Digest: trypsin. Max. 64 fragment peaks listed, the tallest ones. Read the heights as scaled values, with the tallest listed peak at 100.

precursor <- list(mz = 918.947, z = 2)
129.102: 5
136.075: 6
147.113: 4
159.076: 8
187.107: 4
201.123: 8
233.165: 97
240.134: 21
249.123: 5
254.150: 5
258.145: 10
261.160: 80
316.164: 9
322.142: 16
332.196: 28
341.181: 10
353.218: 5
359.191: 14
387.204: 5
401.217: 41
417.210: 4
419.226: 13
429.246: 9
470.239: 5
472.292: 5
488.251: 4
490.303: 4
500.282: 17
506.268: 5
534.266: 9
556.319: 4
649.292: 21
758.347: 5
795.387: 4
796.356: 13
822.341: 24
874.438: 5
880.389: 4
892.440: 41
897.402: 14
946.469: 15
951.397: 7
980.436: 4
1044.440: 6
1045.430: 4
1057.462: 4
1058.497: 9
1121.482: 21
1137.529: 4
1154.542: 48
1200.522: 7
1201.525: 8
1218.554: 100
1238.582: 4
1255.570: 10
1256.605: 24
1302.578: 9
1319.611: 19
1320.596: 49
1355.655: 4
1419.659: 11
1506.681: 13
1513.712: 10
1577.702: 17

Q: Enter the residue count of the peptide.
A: Peptide length = 17 residues.

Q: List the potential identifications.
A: FIASVTPGIEHDFTM(ox)GV
Estimated confidence: 99%

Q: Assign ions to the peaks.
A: 159.076: internal AS; 187.107: internal SV; 201.123: internal VT; 233.165: a(2); 249.123: internal FT; 258.145: y(3)-CH4SO; 261.160: b(2); 322.142: y(3); 332.196: b(3); 359.191: y(4)-CH4SO; 401.217: b(4)-H2O; 419.226: b(4); 500.282: b(5)-H2O; 534.266: internal PGIEH; 649.292: internal PGIEHD; 758.347: y(7)-CH4SO; 822.341: y(7); 951.397: y(8); 1121.482: y(10); 1154.542: y(11)-CH4SO; 1200.522: y(11)-H2O; 1201.525: y(11)-H2O 13C; 1218.554: y(11); 1319.611: y(12)

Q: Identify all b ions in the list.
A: b2, b3 and b4.

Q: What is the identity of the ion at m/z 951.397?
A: m/z 951.397 is assigned as y(8), that is, the last 8 residues (EHDFTMGV), charge 1+.

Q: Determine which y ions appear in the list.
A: y3, y7, y8, y10, y11 and y12.

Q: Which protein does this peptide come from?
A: Autophagy-related protein 3 (SMACR_05399, A0A8S8ZMV5), residues 330 to 346.